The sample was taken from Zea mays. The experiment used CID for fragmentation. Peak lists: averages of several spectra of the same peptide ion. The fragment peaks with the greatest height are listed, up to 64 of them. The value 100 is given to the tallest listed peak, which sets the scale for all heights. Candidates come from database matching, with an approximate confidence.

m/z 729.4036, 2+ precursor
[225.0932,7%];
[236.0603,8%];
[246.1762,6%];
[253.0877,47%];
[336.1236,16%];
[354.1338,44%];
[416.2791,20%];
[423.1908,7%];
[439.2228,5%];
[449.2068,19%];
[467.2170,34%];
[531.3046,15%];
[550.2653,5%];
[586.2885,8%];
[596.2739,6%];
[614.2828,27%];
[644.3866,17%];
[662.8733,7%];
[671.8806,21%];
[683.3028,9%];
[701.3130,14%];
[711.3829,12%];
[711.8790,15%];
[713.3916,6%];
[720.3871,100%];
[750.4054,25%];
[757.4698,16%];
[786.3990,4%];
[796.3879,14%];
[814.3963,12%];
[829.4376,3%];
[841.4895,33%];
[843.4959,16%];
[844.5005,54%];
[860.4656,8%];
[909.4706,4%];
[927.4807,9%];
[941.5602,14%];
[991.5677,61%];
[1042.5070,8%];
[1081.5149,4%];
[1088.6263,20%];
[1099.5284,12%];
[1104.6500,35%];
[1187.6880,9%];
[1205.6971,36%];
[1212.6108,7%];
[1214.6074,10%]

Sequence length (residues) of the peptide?
Length: 13 residues.

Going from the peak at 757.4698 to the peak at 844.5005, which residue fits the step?
With a residue mass of 87.0320, serine (S) matches the gap of 87.0307.

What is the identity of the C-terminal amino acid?
Lysine, K.

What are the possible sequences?
DHTLFSLIDGLVK 0.99

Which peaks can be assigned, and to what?
246.1762 y2 | 416.2791 y4 | 531.3046 y5 | 644.3866 y6 | 757.4698 y7 | 844.5005 y8 | 991.5677 y9 | 1104.6500 y10 | 1205.6971 y11 | 671.8806 y12^2+ | 253.0877 b2 | 354.1338 b3 | 467.2170 b4 | 614.2828 b5 | 701.3130 b6 | 814.3963 b7 | 927.4807 b8 | 1042.5070 b9 | 1099.5284 b10 | 550.2653 b10^2+ | 1212.6108 b11 | 1187.6880 y11-H2O | 662.8733 y12-H2O^2+ | 336.1236 b3-H2O | 449.2068 b4-H2O | 596.2739 b5-H2O | 683.3028 b6-H2O | 796.3879 b7-H2O | 909.4706 b8-H2O | 1081.5149 b10-H2O | 225.0932 a2 | 439.2228 a4 | 586.2885 a5 | 786.3990 a7 | 720.3871 p-H2O^2+